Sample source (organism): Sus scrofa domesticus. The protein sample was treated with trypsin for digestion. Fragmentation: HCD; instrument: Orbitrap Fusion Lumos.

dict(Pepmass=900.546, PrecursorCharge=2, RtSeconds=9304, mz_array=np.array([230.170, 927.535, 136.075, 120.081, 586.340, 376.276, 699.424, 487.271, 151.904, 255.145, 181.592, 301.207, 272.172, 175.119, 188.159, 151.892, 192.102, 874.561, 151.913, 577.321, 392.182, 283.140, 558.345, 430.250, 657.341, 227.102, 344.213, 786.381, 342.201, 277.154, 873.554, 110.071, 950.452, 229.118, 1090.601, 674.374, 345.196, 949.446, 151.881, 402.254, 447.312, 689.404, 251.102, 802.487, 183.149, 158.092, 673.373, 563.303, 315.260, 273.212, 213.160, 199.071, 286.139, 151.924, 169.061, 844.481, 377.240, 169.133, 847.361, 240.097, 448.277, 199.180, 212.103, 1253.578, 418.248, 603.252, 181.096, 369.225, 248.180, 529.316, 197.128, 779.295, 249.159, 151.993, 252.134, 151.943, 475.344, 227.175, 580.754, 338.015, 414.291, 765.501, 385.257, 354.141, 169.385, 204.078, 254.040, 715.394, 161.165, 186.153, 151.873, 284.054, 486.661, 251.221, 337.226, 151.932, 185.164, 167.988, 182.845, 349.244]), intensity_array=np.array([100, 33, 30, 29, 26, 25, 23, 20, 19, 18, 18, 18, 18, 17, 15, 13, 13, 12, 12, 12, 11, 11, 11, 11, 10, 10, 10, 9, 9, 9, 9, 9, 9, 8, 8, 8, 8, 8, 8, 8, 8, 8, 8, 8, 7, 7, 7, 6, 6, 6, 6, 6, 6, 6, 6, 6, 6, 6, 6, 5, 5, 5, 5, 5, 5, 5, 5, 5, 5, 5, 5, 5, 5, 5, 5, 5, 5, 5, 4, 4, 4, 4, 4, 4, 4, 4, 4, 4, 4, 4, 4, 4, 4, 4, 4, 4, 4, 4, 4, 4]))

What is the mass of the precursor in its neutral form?
Computed: 1799.077 Da. Method: (m/z − 1.00728) × 2.

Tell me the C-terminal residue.
Arginine (R)

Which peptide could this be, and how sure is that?
(+229.16)-AEGVLLDYLVLLPR
Probability correct: 99%
Could also be: n/a

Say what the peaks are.
y1+: 175.119
y2+: 272.172
y3+: 385.257
y7+: 873.554
b1+: 301.207
b2+: 430.250
b3+: 487.271
b4+: 586.340
b5+: 699.424
b7+: 927.535
b8+: 1090.601
y1-NH3+: 158.092
y2-NH3+: 255.145
a1+: 273.212
a2+: 402.254
a4+: 558.345
internal EGV: 286.139
internal LLD: 342.201
internal LDY: 392.182
immonium Y: 136.075
whole tag: 230.170

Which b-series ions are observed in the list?
b1, b2, b3, b4, b5, b7 and b8.

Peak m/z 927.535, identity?
m/z 927.535 is labelled b7+, which refers to the first 7 residues (AEGVLLD), charge 1+.

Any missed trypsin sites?
No site was missed.

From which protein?
Laminin subunit alpha-3 (LAMA3, F1SBB3), residues 863 to 876 (not unique: other genes encoding it, 8).